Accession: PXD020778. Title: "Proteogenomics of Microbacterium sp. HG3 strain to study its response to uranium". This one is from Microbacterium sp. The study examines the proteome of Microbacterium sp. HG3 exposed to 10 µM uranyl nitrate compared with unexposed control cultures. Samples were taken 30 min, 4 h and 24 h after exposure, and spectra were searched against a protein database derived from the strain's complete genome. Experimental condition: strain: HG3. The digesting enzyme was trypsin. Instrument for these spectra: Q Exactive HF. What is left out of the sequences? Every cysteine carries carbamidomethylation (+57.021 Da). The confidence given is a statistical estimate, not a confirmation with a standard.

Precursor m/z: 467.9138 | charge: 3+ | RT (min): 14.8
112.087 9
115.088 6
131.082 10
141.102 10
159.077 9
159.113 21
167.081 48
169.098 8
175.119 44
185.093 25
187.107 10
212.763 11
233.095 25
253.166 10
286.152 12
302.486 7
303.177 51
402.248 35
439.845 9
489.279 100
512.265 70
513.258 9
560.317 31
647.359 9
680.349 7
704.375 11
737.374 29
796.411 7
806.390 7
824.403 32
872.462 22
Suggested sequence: EMLRPAGSASVQR (high, 99%)
Calculated monoisotopic mass: 1400.7194 Da; Intensity explained: 81%; Bond coverage: 8 of 12; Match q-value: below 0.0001; Residues whose order the peaks leave open: E1-R4, P5-A6
Peak assignments:
112.087 9 imm R-NH3
115.088 6 ?
131.082 10 internal SA-CO
141.102 10 internal PA-CO
159.077 9 internal SA
159.113 21 internal SV-CO
167.081 48 ?
169.098 8 internal PA
175.119 44 y1
185.093 25 ?
187.107 10 internal SV
212.763 11 ?
233.095 25 a2
253.166 10 ?
286.152 12 y2-NH3
302.486 7 ?
303.177 51 y2
402.248 35 y3
439.845 9 ?
489.279 100 y4
512.265 70 b4-H2O
513.258 9 b4-NH3
560.317 31 y5
647.359 9 y6
680.349 7 b6-H2O
704.375 11 y7
737.374 29 b7-H2O
796.411 7 ?
806.390 7 ?
824.403 32 b8-H2O
872.462 22 y9